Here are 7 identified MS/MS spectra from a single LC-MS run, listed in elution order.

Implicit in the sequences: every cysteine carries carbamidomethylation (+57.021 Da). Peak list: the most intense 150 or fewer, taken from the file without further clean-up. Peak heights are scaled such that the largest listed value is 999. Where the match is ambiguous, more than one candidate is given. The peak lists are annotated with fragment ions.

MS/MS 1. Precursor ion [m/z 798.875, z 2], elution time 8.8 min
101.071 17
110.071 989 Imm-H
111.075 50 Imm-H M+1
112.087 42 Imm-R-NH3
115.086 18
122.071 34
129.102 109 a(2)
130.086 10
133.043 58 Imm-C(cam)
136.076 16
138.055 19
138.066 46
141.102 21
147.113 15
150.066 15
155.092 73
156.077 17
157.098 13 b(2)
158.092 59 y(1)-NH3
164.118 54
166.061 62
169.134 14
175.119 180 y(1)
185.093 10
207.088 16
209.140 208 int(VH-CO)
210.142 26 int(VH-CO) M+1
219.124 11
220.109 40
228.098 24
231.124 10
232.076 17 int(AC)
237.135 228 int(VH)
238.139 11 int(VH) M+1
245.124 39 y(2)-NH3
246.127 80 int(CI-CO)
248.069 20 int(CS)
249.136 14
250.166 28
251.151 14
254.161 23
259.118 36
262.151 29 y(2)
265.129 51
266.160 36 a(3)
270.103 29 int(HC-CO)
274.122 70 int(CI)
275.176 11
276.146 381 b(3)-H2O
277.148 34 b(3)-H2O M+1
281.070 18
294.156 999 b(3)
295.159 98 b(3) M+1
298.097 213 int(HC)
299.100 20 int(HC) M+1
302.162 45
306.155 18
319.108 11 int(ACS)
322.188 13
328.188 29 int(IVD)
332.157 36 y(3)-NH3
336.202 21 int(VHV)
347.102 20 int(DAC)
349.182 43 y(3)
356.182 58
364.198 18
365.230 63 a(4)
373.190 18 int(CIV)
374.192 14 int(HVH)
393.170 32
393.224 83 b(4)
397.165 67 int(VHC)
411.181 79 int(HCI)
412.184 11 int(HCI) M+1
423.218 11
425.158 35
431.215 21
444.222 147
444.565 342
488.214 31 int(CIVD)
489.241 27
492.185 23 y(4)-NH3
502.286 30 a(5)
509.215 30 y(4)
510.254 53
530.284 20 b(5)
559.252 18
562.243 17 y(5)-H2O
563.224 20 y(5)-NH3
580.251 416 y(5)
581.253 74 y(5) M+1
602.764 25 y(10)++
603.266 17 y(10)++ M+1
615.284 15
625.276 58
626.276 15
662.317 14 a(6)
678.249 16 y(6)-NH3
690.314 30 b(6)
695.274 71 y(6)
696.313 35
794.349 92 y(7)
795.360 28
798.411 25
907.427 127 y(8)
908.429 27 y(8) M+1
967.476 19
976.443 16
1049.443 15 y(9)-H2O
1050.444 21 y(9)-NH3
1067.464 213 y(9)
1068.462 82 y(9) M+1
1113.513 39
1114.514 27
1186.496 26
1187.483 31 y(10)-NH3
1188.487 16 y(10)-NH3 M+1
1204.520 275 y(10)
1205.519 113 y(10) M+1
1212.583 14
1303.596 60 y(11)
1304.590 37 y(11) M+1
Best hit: GVHVHCIVDACSSR (almost certain)
Monoisotopic mass: 1595.7297 Da; Species: Clonorchis sinensis

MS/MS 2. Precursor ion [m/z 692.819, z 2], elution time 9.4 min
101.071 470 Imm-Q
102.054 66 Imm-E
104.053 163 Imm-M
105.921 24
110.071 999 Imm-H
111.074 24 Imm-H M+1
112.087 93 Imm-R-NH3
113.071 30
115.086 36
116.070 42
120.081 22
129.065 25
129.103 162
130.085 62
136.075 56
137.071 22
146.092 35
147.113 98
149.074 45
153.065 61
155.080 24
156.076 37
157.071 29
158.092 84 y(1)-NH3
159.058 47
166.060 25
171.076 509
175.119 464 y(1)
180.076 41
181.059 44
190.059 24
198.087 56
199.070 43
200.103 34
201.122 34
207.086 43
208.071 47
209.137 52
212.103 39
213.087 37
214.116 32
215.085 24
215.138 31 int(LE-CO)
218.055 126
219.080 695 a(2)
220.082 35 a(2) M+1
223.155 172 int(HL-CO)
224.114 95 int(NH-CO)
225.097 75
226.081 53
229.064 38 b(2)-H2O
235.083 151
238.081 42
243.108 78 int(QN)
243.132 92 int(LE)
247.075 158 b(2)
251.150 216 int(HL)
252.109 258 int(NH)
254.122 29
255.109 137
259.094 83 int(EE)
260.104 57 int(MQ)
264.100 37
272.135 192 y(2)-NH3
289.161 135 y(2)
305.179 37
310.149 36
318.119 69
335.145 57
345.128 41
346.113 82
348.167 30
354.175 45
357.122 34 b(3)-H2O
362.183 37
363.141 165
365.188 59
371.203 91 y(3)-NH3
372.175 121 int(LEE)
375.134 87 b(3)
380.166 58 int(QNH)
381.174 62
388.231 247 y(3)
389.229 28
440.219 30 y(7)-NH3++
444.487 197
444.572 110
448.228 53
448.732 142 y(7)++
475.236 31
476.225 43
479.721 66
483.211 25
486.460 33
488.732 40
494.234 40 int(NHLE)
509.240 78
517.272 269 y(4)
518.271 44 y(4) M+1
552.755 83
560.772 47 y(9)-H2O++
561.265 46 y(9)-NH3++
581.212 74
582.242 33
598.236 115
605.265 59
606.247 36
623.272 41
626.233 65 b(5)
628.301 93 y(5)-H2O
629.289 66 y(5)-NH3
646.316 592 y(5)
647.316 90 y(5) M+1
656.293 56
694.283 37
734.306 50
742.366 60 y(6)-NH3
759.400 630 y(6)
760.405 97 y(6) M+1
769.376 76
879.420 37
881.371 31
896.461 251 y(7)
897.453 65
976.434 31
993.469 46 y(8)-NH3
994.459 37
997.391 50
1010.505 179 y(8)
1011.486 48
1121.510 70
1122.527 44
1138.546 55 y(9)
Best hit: DMQNHLEEVNR (almost certain)
Monoisotopic mass: 1383.6201 Da

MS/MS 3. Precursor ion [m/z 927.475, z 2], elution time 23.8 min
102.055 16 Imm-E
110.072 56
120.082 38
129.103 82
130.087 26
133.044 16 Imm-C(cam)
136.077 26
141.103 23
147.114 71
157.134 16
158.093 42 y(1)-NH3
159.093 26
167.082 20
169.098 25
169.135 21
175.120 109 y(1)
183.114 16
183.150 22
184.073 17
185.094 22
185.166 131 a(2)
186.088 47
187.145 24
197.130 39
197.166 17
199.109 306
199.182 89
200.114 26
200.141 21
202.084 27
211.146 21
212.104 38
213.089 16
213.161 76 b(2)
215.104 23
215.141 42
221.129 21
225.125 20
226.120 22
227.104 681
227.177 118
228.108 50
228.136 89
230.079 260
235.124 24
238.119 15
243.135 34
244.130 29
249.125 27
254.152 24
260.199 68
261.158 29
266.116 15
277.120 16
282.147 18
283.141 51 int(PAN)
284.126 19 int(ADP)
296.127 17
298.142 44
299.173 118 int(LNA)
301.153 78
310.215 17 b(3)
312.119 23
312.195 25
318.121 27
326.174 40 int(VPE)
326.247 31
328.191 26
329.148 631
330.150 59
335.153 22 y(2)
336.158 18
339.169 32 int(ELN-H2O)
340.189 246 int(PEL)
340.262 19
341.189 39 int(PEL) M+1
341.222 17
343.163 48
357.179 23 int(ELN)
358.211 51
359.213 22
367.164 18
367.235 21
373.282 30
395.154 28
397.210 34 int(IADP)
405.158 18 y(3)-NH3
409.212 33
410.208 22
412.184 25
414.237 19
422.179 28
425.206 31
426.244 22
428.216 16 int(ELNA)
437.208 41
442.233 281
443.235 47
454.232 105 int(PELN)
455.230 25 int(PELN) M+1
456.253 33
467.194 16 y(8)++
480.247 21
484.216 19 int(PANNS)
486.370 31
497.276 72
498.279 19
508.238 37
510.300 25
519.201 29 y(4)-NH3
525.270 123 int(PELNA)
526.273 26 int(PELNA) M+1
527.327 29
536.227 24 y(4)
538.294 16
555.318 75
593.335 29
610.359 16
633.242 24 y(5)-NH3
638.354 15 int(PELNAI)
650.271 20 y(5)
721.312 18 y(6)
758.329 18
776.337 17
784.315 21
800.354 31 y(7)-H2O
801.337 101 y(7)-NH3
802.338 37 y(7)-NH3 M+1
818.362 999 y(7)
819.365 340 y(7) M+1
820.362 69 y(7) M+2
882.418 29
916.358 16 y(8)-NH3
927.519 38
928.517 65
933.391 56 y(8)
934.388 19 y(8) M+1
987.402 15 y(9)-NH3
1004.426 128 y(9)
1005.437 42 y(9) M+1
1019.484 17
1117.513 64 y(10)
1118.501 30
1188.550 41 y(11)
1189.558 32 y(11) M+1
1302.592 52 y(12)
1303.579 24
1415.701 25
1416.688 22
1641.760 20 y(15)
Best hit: LVPELNAIADPANNSCR (almost certain)
Monoisotopic mass: 1852.9101 Da

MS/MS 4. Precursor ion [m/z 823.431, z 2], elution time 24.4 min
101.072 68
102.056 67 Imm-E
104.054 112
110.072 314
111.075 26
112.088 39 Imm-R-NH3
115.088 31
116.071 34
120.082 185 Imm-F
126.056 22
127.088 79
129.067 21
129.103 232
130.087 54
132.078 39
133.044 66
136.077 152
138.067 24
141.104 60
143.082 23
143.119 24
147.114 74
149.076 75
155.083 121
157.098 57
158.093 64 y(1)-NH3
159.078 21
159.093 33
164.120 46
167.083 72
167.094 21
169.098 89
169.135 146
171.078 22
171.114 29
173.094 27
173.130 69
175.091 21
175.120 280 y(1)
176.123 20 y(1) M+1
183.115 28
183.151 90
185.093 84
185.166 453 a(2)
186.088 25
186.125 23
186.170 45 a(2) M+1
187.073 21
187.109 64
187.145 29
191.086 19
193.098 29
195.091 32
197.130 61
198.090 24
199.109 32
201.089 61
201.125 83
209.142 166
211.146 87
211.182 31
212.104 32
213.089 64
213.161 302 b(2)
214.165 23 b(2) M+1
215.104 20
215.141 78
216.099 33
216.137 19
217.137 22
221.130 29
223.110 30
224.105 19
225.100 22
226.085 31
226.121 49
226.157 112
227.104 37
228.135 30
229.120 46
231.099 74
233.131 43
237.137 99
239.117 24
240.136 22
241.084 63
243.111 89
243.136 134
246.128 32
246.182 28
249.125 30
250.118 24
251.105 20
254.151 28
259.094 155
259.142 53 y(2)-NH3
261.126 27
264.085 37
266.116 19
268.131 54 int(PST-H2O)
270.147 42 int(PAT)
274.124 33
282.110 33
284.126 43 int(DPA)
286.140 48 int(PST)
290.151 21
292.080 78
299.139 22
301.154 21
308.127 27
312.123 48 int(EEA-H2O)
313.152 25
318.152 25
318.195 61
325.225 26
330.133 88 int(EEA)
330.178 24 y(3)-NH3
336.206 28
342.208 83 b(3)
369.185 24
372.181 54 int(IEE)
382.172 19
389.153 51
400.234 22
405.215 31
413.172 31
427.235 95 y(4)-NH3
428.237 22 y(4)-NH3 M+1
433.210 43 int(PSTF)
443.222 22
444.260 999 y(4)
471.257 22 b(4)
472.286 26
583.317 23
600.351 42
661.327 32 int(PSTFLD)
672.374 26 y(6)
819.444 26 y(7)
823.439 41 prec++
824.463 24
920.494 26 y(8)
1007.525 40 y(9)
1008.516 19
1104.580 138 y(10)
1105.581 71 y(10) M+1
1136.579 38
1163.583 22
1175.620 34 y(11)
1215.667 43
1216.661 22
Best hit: VIEEAPSTFLDPATR (almost certain)
Monoisotopic mass: 1644.8359 Da

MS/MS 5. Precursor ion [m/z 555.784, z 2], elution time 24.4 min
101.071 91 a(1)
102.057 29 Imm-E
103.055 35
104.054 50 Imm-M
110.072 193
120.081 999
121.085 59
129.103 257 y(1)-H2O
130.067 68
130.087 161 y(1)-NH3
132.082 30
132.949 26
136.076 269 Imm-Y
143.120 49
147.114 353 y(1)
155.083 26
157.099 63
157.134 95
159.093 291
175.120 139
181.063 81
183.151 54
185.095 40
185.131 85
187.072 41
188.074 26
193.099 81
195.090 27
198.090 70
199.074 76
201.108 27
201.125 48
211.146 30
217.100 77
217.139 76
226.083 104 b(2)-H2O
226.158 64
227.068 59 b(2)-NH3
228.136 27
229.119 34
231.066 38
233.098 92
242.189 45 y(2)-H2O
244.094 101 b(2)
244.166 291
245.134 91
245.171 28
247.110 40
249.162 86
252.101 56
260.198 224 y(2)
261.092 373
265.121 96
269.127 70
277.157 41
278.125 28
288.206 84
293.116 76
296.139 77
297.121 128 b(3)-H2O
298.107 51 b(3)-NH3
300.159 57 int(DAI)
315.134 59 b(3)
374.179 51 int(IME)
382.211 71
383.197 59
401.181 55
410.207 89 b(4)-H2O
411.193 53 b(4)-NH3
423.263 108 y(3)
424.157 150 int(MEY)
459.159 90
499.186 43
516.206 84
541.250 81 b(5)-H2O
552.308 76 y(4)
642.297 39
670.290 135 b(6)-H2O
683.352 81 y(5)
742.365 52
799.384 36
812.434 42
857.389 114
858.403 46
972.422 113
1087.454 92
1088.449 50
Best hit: QDAIMEYLK (almost certain)
Monoisotopic mass: 1109.5427 Da

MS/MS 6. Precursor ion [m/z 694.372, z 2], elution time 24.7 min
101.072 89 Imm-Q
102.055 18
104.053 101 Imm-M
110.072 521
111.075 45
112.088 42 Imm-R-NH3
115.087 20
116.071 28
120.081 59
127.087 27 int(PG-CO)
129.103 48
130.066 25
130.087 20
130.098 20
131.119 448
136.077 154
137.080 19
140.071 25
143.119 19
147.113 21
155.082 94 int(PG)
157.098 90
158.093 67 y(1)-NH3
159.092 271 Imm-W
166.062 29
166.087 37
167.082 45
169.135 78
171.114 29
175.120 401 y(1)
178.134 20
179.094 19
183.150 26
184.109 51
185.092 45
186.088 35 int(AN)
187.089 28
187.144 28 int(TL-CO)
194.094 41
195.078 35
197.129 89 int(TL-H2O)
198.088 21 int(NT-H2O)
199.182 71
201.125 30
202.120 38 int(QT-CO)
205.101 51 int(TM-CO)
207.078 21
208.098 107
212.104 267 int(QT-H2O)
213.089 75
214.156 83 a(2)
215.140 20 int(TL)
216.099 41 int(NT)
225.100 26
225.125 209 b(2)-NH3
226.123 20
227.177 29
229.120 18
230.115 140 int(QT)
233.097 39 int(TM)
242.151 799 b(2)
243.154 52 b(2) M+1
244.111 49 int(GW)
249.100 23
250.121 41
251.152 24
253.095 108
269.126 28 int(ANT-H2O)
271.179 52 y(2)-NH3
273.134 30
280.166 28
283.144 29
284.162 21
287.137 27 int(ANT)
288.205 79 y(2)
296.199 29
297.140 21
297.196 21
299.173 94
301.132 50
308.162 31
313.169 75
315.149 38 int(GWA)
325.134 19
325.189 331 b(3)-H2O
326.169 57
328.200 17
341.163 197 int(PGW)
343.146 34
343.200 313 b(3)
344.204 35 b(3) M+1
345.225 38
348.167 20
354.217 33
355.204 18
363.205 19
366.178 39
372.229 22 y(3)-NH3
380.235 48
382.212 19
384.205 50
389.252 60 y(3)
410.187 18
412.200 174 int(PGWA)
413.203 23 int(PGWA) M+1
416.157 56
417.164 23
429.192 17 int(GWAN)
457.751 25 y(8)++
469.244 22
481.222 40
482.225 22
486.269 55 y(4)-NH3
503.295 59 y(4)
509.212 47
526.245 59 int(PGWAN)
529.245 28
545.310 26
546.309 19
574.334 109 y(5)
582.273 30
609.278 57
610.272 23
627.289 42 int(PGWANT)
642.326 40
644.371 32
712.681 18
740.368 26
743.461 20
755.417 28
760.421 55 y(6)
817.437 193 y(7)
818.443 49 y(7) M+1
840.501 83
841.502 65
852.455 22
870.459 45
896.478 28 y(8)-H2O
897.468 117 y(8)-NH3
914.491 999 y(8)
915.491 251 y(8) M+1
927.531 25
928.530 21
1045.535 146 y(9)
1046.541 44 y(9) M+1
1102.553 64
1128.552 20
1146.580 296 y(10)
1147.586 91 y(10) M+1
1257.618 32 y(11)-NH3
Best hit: IQTMPGWANTLR (almost certain)
Monoisotopic mass: 1386.7078 Da

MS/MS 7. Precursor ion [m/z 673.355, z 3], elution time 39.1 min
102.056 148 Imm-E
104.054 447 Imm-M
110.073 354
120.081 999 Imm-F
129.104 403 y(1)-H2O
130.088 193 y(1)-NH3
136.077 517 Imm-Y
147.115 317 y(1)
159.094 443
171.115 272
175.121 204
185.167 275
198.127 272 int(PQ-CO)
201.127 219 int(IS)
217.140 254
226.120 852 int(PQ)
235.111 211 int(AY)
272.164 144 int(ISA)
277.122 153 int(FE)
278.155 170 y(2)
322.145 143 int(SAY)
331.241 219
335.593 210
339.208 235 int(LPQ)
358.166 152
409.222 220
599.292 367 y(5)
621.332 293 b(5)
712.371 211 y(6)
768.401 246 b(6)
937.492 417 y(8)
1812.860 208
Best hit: KYLTDFEALPQISAYMK (highly likely)
Monoisotopic mass: 2017.0231 Da

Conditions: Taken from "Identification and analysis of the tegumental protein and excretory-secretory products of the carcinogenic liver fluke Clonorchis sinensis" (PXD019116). The study covers Rattus norvegicus and Clonorchis sinensis. Proteome characterisation of adult Clonorchis sinensis liver flukes, a carcinogenic parasite, to find excretory-secretory products, tegument proteins and outer surface proteins. Three fractions were each analysed once: 6-h culture supernatant, sequentially extracted tegument, and surface-biotinylated proteins purified by streptavidin. Experimental condition: time: adult stage. Digest: trypsin. Source instrument: LTQ Orbitrap Elite.